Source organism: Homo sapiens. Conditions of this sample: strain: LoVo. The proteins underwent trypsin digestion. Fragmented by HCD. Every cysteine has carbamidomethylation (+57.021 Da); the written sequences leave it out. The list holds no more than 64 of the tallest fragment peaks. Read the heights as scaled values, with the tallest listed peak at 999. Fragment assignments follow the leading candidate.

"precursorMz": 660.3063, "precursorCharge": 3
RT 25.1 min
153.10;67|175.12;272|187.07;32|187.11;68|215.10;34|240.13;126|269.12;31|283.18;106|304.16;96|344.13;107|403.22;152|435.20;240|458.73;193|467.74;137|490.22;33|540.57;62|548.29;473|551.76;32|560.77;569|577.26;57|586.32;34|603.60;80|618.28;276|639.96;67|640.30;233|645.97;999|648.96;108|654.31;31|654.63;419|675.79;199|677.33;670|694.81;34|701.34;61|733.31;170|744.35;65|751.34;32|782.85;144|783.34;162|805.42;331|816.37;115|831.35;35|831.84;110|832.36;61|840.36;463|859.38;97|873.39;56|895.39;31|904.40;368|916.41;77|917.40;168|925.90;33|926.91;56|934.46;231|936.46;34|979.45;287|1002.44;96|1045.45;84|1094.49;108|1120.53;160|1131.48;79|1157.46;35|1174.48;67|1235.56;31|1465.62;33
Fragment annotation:
- 175.12: y1 +R
- 304.16: y2 +E
- 435.20: y3 +M
- 548.29: y4 +L
- 677.33: y5 +E
- 805.42: y6 +K
- 403.22: y6(2+)
- 934.46: y7 +E
- 467.74: y7(2+)
- 1120.53: y9 +GE
- 560.77: y9(2+)
- 1235.56: y10 +D
- 618.28: y10(2+)
- 675.79: y11(2+) +D
- 1465.62: y12 +D
- 733.31: y12(2+)
- 782.85: y13(2+) +V
- 840.36: y14(2+) +D
- 904.40: y15(2+) +K
- 744.35: b6
- 859.38: b7 +D
- 916.41: b8 +G
- 1045.45: b9 +E
- 1174.48: b10 +E
- 458.73: y7-H2O(2+)
- 551.76: y9-H2O(2+)
- 831.35: y14-H2O(2+)
- 831.84: y14-NH3(2+)
- 895.39: y15-H2O(2+)
- 283.18: b2-NH3
- 1157.46: b10-NH3
- 654.31: prec-H2O(3+)
- 654.63: prec-NH3(3+)
- 187.07: int GE
- 187.11: int DV-CO
- 215.10: int DV
Assignment: (+43.01)-KKDVDDDGEEKELMER - high
PTMs: carbamylation on the N-terminus
Chemical formula: C79H131N23O34S
Monoisotopic mass: 1977.8949 Da
Intensity explained: 66%
Bond coverage: 15 of 15
Species: Homo sapiens
Precursor neutral mass: 1977.897 Da